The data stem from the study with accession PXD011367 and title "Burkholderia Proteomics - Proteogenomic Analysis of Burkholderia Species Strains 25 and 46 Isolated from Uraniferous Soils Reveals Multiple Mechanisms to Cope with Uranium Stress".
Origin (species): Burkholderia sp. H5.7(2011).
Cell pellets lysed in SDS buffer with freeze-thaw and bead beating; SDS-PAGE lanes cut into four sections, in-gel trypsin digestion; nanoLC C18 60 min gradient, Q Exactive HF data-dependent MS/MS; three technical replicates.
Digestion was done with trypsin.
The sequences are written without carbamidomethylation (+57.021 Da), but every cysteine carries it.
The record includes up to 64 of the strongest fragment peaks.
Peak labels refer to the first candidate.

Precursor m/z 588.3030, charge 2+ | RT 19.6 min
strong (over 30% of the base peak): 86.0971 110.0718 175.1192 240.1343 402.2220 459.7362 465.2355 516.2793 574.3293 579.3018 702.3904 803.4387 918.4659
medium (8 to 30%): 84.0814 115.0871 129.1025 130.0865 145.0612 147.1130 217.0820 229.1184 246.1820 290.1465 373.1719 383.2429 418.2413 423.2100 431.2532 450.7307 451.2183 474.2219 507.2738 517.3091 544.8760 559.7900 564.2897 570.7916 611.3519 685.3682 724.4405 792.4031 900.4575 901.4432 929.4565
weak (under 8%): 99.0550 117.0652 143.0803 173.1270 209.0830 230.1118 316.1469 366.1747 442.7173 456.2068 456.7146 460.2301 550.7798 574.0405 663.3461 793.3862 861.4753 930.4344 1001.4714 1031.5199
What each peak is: y1 +R 175.1192, y2 +D 290.1465, y3 +K 418.2413, y4 +V 517.3091, y5 +G 574.3293, y6 +Q 702.3904, y7 +T 803.4387, y7^2+ 402.2220, y8 +D 918.4659, y8^2+ 459.7362, y9^2+ +L 516.2793, y10^2+ +S 559.7900, b2 +GS 145.0612, b4 +LD 373.1719, b5 +T 474.2219, y6-17 685.3682, y8-18 900.4575, y8-17 901.4432, y8-18^2+ 450.7307, y8-17^2+ 451.2183, y9-18^2+ 507.2738, b3-18 240.1343, b5-18 456.2068, a2 117.0652, prec-18^2+ 579.3018, int(DT) 217.0820, int(LD) 229.1184, int(TQ) 230.1118, immonium K-17 84.0814, immonium L/I 86.0971
Putative IDs: {"GSLDTQGVKDR": "almost certain"}
Elemental formula: C47H82N16O19; Backbone bonds with an ion: 10 of 10; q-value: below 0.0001; Protein: Small ribosomal subunit protein uS12 (rpsL, A0A081V0Z1); Residues whose order the peaks leave open: none
Probable second peptide in the scan: AAGNHIVEHVK [z=2] - b2 143.0803, y1 147.1130, y2 246.1820, y3 383.2429, b6 564.2897, y5 611.3519, y6 724.4405, b8 792.4031, b9 929.4565